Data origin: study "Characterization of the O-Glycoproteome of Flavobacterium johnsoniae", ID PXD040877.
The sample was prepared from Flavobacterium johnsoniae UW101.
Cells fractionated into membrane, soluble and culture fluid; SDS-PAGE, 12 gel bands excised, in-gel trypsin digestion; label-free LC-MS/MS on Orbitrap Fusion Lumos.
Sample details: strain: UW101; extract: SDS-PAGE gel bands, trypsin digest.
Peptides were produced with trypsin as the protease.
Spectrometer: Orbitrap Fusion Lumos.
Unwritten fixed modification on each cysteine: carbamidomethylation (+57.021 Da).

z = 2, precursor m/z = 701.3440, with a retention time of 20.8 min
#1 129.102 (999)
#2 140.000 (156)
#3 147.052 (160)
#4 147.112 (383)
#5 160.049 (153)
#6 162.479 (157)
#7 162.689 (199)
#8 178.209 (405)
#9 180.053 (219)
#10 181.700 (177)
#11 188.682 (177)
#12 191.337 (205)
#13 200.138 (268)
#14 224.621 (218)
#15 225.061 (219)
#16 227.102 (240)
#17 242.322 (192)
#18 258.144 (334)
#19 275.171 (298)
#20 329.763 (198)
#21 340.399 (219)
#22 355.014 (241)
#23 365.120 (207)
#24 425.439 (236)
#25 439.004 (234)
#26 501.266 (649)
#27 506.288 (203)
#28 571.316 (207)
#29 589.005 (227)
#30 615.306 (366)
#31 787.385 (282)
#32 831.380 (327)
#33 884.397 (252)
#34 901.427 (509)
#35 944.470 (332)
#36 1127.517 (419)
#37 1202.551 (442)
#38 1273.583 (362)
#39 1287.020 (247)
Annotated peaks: 147.112 [y1 +K] | 275.171 [y2 +Q] | 501.266 [y4 +PE] | 615.306 [y5 +N] | 831.380 [y7 +TD] | 944.470 [y8 +L] | 1202.551 [y10 +EE] | 1273.583 [y11 +A] | 200.138 [b2 +KA] | 571.316 [b5 +EEL] | 787.385 [b7 +TD] | 901.427 [b8 +N] | 1127.517 [b10 +PE] | 129.102 [y1-H2O] | 258.144 [y2-NH3] | 884.397 [b8-NH3] | 227.102 [internal PE]
Best hit: KAEELTDNPEQK
Reliability: 0.99
Also possible: none close
Mods: none; Precursor mass error: -3.5 ppm; Share of listed intensity explained: 59%; From protein: Nicotinate-nucleotide--dimethylbenzimidazole phosphoribosyltransferase (cobT, A5FNU1); Protein's organism: Flavobacterium johnsoniae; Residues whose order the peaks leave open: T6-D7, P9-E10